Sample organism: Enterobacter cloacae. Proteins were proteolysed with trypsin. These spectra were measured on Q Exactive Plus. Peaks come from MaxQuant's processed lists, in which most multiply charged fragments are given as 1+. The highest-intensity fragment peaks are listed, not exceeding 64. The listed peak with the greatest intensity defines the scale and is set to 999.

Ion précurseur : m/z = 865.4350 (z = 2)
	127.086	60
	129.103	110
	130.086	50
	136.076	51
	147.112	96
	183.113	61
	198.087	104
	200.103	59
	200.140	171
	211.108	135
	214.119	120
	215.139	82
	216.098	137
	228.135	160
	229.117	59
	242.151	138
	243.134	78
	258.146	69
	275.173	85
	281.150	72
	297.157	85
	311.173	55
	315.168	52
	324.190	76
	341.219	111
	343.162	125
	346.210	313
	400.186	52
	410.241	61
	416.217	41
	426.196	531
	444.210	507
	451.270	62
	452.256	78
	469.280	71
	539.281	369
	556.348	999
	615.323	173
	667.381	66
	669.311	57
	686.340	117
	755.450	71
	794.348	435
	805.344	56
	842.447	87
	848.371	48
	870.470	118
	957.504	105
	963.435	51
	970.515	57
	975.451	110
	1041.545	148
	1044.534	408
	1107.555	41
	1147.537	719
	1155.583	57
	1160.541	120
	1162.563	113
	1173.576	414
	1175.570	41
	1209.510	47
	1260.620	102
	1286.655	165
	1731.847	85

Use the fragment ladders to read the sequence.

The precursor, m/z 865.4350 with charge state 2+, has neutral mass 1728.855 Da.

The y ions, taken from the C-terminus, build up from water plus a proton (19.018):
y1 147.112: +128.094 = K
y2 275.173: +128.061 = Q
y3 346.210: +71.037 = A
y5 556.348: +210.138 = maybe L/I + P; order not shown
y7 755.450: +199.102 = maybe A + Q; order not shown
y8 870.470: +115.020 = D
y9 957.504: +87.034 = S
y10 1044.534: +87.030 = S
y11 1173.576: +129.042 = E
y12 1286.655: +113.079 = L/I
MH+ exceeds the last y ion by 443.21, corresponding to residues left unassigned

With a proton (1.007) as the starting point, the b ladder from the N-terminus reads:
b2 229.117: +228.110 = maybe D + L/I, or E + V, or M + P; order not shown
b3 343.162: +114.045 = N
b4 444.210: +101.048 = T
b6 686.340: +242.130 = maybe E + L/I, or K + N; order not shown

These steps get as far as [228.110 Da]NTLESSD[199.102 Da][210.138 Da]AQK, leaving the gaps open. Mass does not tell L from I, so L stands for either.

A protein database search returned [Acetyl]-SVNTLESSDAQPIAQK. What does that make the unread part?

- [Acetyl]-SV: calculated 228.111, observed 228.110
- AQ: calculated 199.096, observed 199.102
- PI: calculated 210.137, observed 210.138
Peptide mass: 1728.853 Da (calculated).

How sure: 99%
Ions assigned: 129.103 is y1-H2O, 130.086 is y1-NH3, 147.112 is y1, 198.087 is internal NT-H2O, 200.103 is internal AQ, 211.108 is b2-H2O, 214.119 is internal VN, 215.139 is internal TL, 216.098 is internal NT, 229.117 is b2, 243.134 is internal LE, 258.146 is y2-NH3, 275.173 is y2, 297.157 is internal AQP, 315.168 is a3, 343.162 is b3, 346.210 is y3, 410.241 is internal AQPI, 416.217 is a4, 426.196 is b4-H2O, 444.210 is b4, 539.281 is b5-H2O, 556.348 is y5, 667.381 is y6-NH3, 669.311 is b6-NH3, 686.340 is b6, 755.450 is y7, 870.470 is y8, 957.504 is y9, 1044.534 is y10, 1173.576 is y11, 1286.655 is y12